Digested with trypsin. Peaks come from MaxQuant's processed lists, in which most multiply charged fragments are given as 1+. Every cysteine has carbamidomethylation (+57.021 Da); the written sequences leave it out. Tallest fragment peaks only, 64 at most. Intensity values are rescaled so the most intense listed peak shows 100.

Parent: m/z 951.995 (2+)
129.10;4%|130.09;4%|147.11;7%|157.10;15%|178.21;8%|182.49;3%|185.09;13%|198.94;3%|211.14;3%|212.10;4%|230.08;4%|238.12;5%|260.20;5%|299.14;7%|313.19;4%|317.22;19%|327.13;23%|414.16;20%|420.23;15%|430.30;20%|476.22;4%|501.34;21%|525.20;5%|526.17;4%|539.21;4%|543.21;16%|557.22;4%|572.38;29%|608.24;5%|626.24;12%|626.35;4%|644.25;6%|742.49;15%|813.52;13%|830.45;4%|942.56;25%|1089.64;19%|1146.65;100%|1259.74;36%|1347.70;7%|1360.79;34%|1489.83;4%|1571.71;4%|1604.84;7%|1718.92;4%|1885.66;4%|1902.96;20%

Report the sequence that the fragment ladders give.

A precursor at m/z 951.995 with charge 2+ means a neutral mass of 1901.975 Da.

The y-ion series, read from the C-terminus, with a start of 19.018 (water plus a proton):
y1 147.11: +128.09 = K
y2 260.20: +113.09 = L/I
y3 317.22: +57.02 = G
y4 430.30: +113.08 = L/I
y5 501.34: +71.04 = A
y6 572.38: +71.04 = A
y8 742.49: +170.11 = maybe A + V, or G + L/I; order not shown
y9 813.52: +71.03 = A
y10 942.56: +129.04 = E
y11 1089.64: +147.08 = F
y12 1146.65: +57.01 = G
y13 1259.74: +113.09 = L/I
y14 1360.79: +101.05 = T
y15 1489.83: +129.04 = E
y16 1604.84: +115.01 = D
From the last y ion up to MH+: 298.14 = a stretch that the mass alone does not identify

b series, N-terminal end first, starting from the mass of a proton (1.007):
b2 185.09: +184.08 = maybe P + S; order not shown
b3 299.14: +114.05 = N
b4 414.16: +115.02 = D
b5 543.21: +129.05 = E
b6 644.25: +101.04 = T

The steps fix [184.08 Da]NDETLGFEA[170.11 Da]AALGLK, where a mass stands for residues that they leave open. Mass does not tell L from I, so L stands for either.

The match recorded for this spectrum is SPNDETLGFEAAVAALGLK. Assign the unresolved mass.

SP accounts for the 184.08 gap (calc. 184.085).
AV accounts for the 170.11 gap (calc. 170.106).
Calculated mass 1901.973 Da; observed 1901.975 Da.

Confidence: very high
What each peak is: 129.10: y1-H2O, 130.09: y1-NH3, 147.11: y1, 157.10: a2, 185.09: b2, 212.10: internal PN, 230.08: internal ND, 260.20: y2, 299.14: b3, 313.19: internal AAVA, 317.22: y3, 327.13: internal PND, 414.16: b4, 430.30: y4, 501.34: y5, 525.20: b5-H2O, 526.17: b5-NH3, 543.21: b5, 557.22: internal PNDET, 572.38: y6, 626.24: b6-H2O, 644.25: b6, 742.49: y8, 813.52: y9, 942.56: y10, 1089.64: y11, 1146.65: y12, 1259.74: y13, 1360.79: y14, 1489.83: y15, 1604.84: y16, 1718.92: y17